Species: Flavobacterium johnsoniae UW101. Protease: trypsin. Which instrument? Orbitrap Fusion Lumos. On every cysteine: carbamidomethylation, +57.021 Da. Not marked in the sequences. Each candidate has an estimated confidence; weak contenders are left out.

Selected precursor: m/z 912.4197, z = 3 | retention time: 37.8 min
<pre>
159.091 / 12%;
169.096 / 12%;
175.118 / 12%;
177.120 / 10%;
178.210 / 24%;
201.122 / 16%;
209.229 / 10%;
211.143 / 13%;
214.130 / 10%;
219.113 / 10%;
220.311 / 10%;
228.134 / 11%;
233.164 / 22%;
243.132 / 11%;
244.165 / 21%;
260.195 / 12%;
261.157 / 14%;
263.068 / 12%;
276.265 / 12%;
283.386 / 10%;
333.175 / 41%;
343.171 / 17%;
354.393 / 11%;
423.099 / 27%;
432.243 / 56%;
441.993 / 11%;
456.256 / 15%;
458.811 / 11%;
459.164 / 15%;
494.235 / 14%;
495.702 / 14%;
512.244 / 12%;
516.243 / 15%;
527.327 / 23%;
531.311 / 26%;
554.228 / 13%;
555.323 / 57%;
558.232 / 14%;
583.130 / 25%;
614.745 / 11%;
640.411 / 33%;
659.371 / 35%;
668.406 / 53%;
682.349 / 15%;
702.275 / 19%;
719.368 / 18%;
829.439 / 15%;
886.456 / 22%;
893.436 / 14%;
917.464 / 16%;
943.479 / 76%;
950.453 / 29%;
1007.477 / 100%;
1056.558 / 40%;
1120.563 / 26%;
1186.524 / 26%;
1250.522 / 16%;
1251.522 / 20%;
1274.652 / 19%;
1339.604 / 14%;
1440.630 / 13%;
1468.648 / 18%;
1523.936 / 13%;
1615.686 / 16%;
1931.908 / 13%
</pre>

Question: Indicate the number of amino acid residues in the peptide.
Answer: 25 residues.

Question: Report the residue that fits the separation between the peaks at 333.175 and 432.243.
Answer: A difference of 99.068 is observed; it matches valine (V), residue mass 99.068.

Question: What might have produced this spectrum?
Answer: GRELVICCM[Oxidation]DFAFIGGSM[Oxidation]GAVVGEK, confident

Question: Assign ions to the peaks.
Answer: 214.130 [b2], 228.134 [IGG internal], 333.175 [y3], 343.171 [b3], 423.099 [CM[Oxidation]D internal], 432.243 [y4], 456.256 [b4], 527.327 [a5], 531.311 [y5], 555.323 [b5], 583.130 [CCM[Oxidation]D internal], 640.411 [a6], 659.371 [y7], 668.406 [b6], 829.439 [y9-CH4SO], 886.456 [y10-CH4SO], 893.436 [y9], 943.479 [y11-CH4SO], 950.453 [y10], 1007.477 [y11], 1056.558 [y12-CH4SO], 1120.563 [y12], 1186.524 [b10-CH4SO], 1250.522 [b10], 1251.522 [b10 M+1], 1615.686 [b13]

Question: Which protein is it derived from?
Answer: Acetyl-coenzyme A carboxylase carboxyl transferase subunit beta (accD, A5FJY2), residues 118 to 142.

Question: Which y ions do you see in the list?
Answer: y3, y4, y5, y7, y9, y10, y11 and y12.